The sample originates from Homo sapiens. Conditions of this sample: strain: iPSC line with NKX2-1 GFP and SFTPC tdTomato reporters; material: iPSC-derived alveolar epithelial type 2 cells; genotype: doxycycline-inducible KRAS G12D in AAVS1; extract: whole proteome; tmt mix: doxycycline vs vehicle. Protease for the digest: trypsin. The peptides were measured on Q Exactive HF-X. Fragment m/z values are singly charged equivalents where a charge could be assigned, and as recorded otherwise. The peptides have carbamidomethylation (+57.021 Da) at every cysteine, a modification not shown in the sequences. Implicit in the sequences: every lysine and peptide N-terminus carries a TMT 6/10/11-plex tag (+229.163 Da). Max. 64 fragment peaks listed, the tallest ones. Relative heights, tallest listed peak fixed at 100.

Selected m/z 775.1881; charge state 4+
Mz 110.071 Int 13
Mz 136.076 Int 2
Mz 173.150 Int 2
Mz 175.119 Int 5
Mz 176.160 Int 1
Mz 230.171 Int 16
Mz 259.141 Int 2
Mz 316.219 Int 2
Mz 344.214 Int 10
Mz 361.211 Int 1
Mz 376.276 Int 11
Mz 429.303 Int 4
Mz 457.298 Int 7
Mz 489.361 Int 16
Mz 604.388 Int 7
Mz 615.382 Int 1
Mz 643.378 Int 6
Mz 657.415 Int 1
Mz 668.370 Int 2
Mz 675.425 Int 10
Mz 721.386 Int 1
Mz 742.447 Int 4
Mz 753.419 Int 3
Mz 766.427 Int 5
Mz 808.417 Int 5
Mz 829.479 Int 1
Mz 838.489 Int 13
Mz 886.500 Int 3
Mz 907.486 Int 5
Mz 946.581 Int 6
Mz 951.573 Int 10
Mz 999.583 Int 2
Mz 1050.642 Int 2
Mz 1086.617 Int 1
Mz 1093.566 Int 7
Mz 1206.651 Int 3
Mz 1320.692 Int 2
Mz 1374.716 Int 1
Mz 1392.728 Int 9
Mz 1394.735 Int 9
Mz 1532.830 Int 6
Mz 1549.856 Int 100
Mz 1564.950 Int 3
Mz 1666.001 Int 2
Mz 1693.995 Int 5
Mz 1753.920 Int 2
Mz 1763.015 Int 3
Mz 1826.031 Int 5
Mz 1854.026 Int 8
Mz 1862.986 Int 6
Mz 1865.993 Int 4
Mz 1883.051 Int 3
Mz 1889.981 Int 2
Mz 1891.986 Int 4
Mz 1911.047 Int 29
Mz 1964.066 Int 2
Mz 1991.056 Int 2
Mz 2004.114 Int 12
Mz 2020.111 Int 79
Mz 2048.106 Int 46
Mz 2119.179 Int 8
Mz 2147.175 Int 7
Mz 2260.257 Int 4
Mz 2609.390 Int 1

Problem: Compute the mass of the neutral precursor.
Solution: Applying (m/z − 1.00728) × 4 yields 3096.723 Da.

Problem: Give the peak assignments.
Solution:
2020.111 → a11
2048.106 → b11
1911.047 → b10
489.361 → y2
230.171 → intact tag
110.071 → imm(H)
838.489 → y5
376.276 → y1
951.573 → y6
675.425 → y4
1854.026 → b9
2119.179 → a12
2147.175 → b12
604.388 → y3
946.581 → b4
1826.031 → a9
1693.995 → b8
2260.257 → b13
1883.051 → a10
1564.950 → b7
136.076 → imm(Y)
1666.001 → a8
1050.642 → y7
2609.390 → b16
361.211 → b1
657.415 → y4-H2O

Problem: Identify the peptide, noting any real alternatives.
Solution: {"MLKDKFNECGHVLYADIK": 0.99}

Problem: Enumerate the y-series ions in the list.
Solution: y1, y2, y3, y4, y5, y6 and y7.

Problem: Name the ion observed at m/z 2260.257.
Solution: The signal at m/z 2260.257 is annotated b13: the first 13 residues (MLKDKFNECGHVL), charge 1+.